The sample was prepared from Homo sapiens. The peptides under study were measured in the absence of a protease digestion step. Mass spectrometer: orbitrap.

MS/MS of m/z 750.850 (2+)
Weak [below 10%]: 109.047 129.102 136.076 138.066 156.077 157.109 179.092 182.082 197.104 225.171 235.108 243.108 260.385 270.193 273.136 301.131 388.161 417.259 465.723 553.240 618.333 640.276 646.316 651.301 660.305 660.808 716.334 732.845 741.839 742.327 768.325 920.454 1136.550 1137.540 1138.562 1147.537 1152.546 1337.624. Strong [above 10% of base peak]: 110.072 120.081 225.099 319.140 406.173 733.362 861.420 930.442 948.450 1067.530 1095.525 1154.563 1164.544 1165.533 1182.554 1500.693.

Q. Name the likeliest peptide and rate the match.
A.
1) RIFSGGDQSFSHY: 99%

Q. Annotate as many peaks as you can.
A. immonium H (110.07); b11 (1182.55); p (1500.69); y2 (319.14); b7 (733.36); b10 (1095.53); a10 (1067.53); b11-H2O (1164.54); b9 (948.45); y3 (406.17); a11 (1154.56); immonium F (120.08); int(SH) (225.10); b11-NH3 (1165.53); b8 (861.42); b9-H2O (930.44); int(SH-CO) (197.10); y2-H2O (301.13); immonium Y (136.08); p-H2O^2 (741.84); a9 (920.45); y6 (768.33); y4 (553.24); b7-NH3 (716.33); y3-H2O (388.16); y5 (640.28); p-NH3^2 (742.33); b12-H2O^2 (651.30); b2 (270.19); y1 (182.08); b9-H2O^2 (465.72); b6 (618.33); b3 (417.26); b12^2 (660.31); int(FS) (235.11)

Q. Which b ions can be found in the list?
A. b2, b3, b6, b7, b8, b9, b10, b11 and b12.

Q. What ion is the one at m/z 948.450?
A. Assignment for m/z 948.450: b9, i.e. the first 9 residues (RIFSGGDQS), charge 1+.

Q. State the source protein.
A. Probable E3 ubiquitin-protein ligase HERC4 (HERC4, Q5GLZ8), residues 366 to 378.

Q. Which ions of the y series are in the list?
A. y1, y2, y3, y4, y5 and y6.